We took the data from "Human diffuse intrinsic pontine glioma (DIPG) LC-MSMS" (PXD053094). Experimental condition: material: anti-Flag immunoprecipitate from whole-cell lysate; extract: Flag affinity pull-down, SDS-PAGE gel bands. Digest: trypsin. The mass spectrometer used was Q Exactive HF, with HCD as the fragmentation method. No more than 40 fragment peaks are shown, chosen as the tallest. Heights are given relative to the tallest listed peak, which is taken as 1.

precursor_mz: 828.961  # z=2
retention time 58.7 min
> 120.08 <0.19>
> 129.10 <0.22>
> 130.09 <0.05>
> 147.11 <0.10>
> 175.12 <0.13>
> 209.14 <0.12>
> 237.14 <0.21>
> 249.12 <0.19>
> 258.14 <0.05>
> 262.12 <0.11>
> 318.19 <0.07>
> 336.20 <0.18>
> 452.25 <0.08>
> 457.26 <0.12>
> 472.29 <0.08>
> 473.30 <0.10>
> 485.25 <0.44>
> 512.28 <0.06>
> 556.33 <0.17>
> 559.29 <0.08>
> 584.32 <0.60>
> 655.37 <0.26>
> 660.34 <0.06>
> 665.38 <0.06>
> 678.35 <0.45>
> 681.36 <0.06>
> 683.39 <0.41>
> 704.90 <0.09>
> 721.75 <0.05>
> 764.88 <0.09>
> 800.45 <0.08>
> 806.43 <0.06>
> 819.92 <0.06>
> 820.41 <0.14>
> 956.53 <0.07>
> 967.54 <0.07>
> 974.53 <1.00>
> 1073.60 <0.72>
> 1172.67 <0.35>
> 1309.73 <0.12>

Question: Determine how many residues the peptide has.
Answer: 15 amino acid residues.

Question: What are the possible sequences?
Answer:
1. TFVHVVPAKPEGTFK (0.99)

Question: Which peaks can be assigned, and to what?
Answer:
mz,ion
147.11,y1 +K
452.25,y4 +GTF
678.35,y6 +PE
974.53,y9 +PAK
1073.60,y10 +V
1172.67,y11 +V
1309.73,y12 +H
655.37,y12^2
704.90,y13^2 +V
249.12,b2 +TF
485.25,b4 +VH
584.32,b5 +V
683.39,b6 +V
129.10,y1-18
130.09,y1-17
660.34,y6-18
665.38,b6-18
457.26,a4
556.33,a5
209.14,int VH-28
237.14,int VH
336.20,int VHV
120.08,imm. F

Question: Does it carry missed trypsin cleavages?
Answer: The peptide contains none.